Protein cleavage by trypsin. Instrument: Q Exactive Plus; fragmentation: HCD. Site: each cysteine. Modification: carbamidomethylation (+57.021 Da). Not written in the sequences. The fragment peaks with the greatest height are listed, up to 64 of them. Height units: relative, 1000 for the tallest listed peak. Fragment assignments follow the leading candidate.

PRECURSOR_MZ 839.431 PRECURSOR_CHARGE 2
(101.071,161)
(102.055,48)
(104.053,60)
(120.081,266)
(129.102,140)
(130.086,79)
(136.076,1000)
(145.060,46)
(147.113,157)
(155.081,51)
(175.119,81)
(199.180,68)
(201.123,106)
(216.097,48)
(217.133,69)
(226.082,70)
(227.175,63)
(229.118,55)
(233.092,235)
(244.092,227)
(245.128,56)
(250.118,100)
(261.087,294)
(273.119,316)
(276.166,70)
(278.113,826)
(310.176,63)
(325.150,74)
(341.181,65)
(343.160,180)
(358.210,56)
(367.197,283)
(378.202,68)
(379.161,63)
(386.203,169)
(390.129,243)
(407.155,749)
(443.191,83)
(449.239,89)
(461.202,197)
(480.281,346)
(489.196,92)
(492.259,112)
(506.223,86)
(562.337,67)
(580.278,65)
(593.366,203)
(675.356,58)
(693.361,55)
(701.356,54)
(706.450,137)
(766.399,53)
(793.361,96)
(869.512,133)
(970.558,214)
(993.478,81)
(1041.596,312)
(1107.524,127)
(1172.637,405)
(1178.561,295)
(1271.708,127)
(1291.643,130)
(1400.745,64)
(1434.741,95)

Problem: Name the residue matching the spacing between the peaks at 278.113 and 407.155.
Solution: Gap: 129.042 | Match: glutamate (E) | Residue mass: 129.043

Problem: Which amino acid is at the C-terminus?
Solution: K, that is, lysine.

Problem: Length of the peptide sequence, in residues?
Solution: 14 residues in total.

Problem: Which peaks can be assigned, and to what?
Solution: 102.055 = E immonium, 104.053 = M immonium, 129.102 = y1-H2O, 130.086 = y1-NH3, 136.076 = Y immonium, 147.113 = y1, 199.180 = int LL-CO, 201.123 = int EV-CO, 216.097 = int NE-CO, 226.082 = int NE-H2O, 227.175 = int LL, 229.118 = int EV, 244.092 = int NE, 250.118 = a2, 261.087 = b2-NH3, 278.113 = b2, 310.176 = y2, 325.150 = int NEV-H2O, 343.160 = int NEV, 367.197 = y3, 378.202 = int TYL, 379.161 = a3, 390.129 = b3-NH3, 407.155 = b3, 449.239 = int ATYL, 480.281 = y4, 489.196 = b4-NH3, 506.223 = b4, 593.366 = y5, 706.450 = y6, 869.512 = y7, 970.558 = y8, 1041.596 = y9, 1172.637 = y10, 1271.708 = y11, 1400.745 = y12

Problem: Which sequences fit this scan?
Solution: YNEVMATYLLLGYK
Probability correct: 99%
Competing matches: none in contention

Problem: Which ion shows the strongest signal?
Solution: The annotation at m/z 136.076 is Y immonium, which stands for the immonium ion of tyrosine.